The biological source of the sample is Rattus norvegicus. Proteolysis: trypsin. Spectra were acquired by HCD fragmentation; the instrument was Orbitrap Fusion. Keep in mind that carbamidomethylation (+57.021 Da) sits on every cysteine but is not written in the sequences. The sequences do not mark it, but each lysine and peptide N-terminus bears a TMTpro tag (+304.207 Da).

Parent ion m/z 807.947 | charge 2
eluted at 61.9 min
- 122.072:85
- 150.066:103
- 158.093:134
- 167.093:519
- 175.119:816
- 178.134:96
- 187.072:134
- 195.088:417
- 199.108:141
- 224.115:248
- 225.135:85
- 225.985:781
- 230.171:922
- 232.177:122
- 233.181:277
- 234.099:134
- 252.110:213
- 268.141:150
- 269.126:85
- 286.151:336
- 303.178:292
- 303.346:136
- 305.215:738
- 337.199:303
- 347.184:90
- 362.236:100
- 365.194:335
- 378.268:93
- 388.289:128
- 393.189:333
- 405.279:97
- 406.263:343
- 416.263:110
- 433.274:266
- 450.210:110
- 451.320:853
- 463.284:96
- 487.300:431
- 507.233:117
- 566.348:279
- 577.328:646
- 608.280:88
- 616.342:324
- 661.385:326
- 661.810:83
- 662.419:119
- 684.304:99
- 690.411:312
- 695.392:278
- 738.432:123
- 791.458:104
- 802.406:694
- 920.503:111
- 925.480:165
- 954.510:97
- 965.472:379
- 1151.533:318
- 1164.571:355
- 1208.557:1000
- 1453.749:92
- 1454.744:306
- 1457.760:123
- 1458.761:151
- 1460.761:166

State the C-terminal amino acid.
That is lysine (K).

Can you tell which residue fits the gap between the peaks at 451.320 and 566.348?
The residue mass of aspartate (D) is 115.027, which matches the gap of 115.028.

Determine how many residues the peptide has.
9 amino acid residues.

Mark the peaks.
305.215 tag ion | 378.268 a1+ | 406.263 b1+ | 451.320 y1+ | 463.284 b2+ | 566.348 y2+ | 577.328 b3+ | 662.419 a4+ | 690.411 b4+ | 695.392 y3+ | 791.458 b5+ | 920.503 b6+ | 925.480 y5+ | 1164.571 b8+

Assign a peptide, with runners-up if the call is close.
TGNLTEEDK (prob. 0.99)